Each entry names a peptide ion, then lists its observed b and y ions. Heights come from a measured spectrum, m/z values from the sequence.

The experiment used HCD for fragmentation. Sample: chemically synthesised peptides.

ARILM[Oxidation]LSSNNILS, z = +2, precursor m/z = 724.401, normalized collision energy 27
219.1339 ... 20 [y2+]
228.1455 ... 1 [b2+]
341.2296 ... 2 [b3+]
401.2362 ... 2 [b7++]
454.3136 ... 6 [b4+]
501.7737 ... 4 [b9++]
558.7952 ... 100 [b10++]
601.3490 ... 25 [b5+]
615.3372 ... 89 [b11++]
671.8792 ... 7 [b12++]
714.4331 ... 13 [b6+]
801.4651 ... 10 [b7+]
888.4971 ... 5 [b8+]
1002.5401 ... 8 [b9+]
1116.5830 ... 44 [b10+]
1229.6671 ... 36 [b11+]

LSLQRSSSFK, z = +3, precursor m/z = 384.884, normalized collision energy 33
147.1128 ... 97 [y1+]
201.1234 ... 23 [b2+]
294.1812 ... 26 [y2+]
356.1928 ... 4 [y6++]
381.2133 ... 12 [y3+]
420.2221 ... 18 [y7++]
468.2453 ... 11 [y4+]
476.7642 ... 44 [y8++]
520.2802 ... 100 [y9++]
555.2773 ... 12 [y5+]
839.4370 ... 34 [y7+]

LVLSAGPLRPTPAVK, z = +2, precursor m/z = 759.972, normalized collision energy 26
147.1128 ... 29 [y1+]
213.1598 ... 57 [b2+]
246.1812 ... 13 [y2+]
326.2438 ... 16 [b3+]
413.2758 ... 6 [b4+]
414.2711 ... 23 [y4+]
484.3130 ... 7 [b5+]
489.8084 ... 3 [y9++]
518.3191 ... 11 [y10++]
541.3344 ... 6 [b6+]
553.8376 ... 10 [y11++]
597.3537 ... 31 [y12++]
612.3715 ... 16 [y6+]
637.3850 ... 12 [b13++]
653.8957 ... 100 [y13++]
686.9192 ... 9 [b14++]
703.4299 ... 18 [y14++]
751.4713 ... 26 [b8+]
768.4727 ... 5 [y7+]
907.5724 ... 17 [b9+]
978.6095 ... 30 [y9+]
1035.6310 ... 53 [y10+]
1105.6729 ... 21 [b11+]
1106.6681 ... 35 [y11+]
1193.7001 ... 42 [y12+]
1273.7627 ... 16 [b13+]
1306.7842 ... 30 [y13+]
1372.8311 ... 28 [b14+]

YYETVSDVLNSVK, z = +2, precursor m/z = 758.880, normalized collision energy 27
147.1128 ... 5 [y1+]
246.1812 ... 3 [y2+]
327.1339 ... 69 [b2+]
333.2133 ... 7 [y3+]
447.2562 ... 14 [y4+]
456.1765 ... 26 [b3+]
557.2242 ... 16 [b4+]
560.3402 ... 14 [y5+]
595.8168 ... 1 [y11++]
656.2926 ... 5 [b5+]
659.4086 ... 11 [y6+]
677.3484 ... 2 [y12++]
774.4356 ... 18 [y7+]
861.4677 ... 100 [y8+]
960.5360 ... 33 [y9+]
1061.5837 ... 51 [y10+]
1190.6263 ... 59 [y11+]
1353.6897 ... 4 [y12+]

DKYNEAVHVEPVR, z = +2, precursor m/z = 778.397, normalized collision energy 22
244.1292 ... 17 [b2+]
371.2401 ... 34 [y3+]
407.1925 ... 22 [b3+]
500.2827 ... 47 [y4+]
599.3511 ... 32 [y5+]
650.2780 ... 16 [b5+]
656.8359 ... 71 [y11++]
720.8834 ... 100 [y12++]
736.4100 ... 73 [y6+]
820.3835 ... 43 [b7+]
835.4785 ... 28 [y7+]
906.5156 ... 42 [y8+]
957.4424 ... 20 [b8+]
1035.5582 ... 19 [y9+]
1056.5109 ... 30 [b9+]
1185.5535 ... 55 [b10+]
1312.6644 ... 25 [y11+]

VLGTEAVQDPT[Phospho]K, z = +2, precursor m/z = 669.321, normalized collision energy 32
147.1128 ... 42 [y1+]
213.1598 ... 83 [b2+]
270.1812 ... 36 [b3+]
371.2289 ... 9 [b4+]
425.1796 ... 59 [y3+]
540.2065 ... 18 [y4+]
571.3086 ... 20 [b6+]
619.7869 ... 40 [y11++]
668.2651 ... 14 [y5+]
670.3770 ... 9 [b7+]
767.3335 ... 34 [y6+]
838.3706 ... 61 [y7+]
913.4625 ... 8 [b9+]
967.4132 ... 22 [y8+]
1068.4609 ... 16 [y9+]
1125.4824 ... 100 [y10+]
1238.5664 ... 11 [y11+]